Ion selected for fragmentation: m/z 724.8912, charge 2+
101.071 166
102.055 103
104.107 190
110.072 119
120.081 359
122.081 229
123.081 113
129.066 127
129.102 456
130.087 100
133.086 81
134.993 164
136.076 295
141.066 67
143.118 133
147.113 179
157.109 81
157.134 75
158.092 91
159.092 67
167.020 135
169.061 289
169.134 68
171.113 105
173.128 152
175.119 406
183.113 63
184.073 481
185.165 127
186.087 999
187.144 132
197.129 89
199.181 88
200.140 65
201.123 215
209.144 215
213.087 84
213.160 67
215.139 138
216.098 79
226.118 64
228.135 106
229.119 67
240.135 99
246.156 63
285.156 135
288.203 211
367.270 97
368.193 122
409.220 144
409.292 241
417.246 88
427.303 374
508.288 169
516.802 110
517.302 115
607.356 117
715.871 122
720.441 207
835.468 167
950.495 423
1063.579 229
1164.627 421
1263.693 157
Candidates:
1. GQVTIDDLVVYAR 0.99
Modifications: none; Elemental formula: C64H105N17O21; Calculated mass: 1447.7671 Da; Precursor error: +0.5 ppm; Intensity explained: 42%; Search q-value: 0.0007; Source protein: EF-hand domain-containing protein (A0A1I8GCD0); Residues: 17-29; Organism: Macrostomum lignano; Residues whose order the peaks leave open: G1-Q2
Identified fragments: 175.119 y1, 246.156 y2, 409.220 y3, 508.288 y4, 607.356 y5, 720.441 y6, 835.468 y7, 950.495 y8, 1063.579 y9, 1164.627 y10, 1263.693 y11, 186.087 b2, 285.156 b3, 157.109 y1-18, 169.061 b2-17, 368.193 b4-18, 158.092 a2, 101.071 Q immonium, 136.076 Y immonium

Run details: Sample source (organism): Macrostomum lignano. Sample details: strain: DV1. The proteins underwent trypsin digestion. Measured on Q Exactive (HCD).